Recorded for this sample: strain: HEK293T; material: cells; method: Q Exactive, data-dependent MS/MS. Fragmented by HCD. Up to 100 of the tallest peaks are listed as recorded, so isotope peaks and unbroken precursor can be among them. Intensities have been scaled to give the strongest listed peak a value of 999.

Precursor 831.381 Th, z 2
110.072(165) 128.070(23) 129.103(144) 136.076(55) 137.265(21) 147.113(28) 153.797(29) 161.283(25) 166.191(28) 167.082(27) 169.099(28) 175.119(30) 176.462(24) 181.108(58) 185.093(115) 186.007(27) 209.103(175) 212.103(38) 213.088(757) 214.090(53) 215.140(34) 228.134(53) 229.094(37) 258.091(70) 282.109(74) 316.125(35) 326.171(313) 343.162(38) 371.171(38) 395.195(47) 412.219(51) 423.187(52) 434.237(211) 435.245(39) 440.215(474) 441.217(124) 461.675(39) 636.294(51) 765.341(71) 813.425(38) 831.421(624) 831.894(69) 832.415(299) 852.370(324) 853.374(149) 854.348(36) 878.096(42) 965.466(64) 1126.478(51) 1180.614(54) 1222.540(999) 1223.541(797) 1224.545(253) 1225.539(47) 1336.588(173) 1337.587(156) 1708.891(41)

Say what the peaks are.
y1 +R (175.119), y4 +AST (434.237), y6 +SD (636.294), y7 +E (765.341), y8 +S (852.370), y9 +L (965.466), y11 +PC(+57.02) (1222.540), y12 +N (1336.588), b2 +PD (213.088), b3 +I (326.171), b4 +N (440.215), b4-NH3 (423.187), a2 (185.093), a4 (412.219), internal NP (212.103), internal IN (228.134), internal PC(+57.02) (258.091), internal DIN (343.162), b2 iso1 (214.090), y4 iso1 (435.245), b4 iso1 (441.217), y8 iso1 (853.374), y11 iso1 (1223.541), y11 iso2 (1224.545), y11 iso3 (1225.539), y12 iso1 (1337.587)

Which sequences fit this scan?
PDINPC(+57.02)LSESDASTR (firm)

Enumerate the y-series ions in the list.
y1, y4, y6, y7, y8, y9, y11 and y12.

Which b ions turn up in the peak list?
b2, b3 and b4.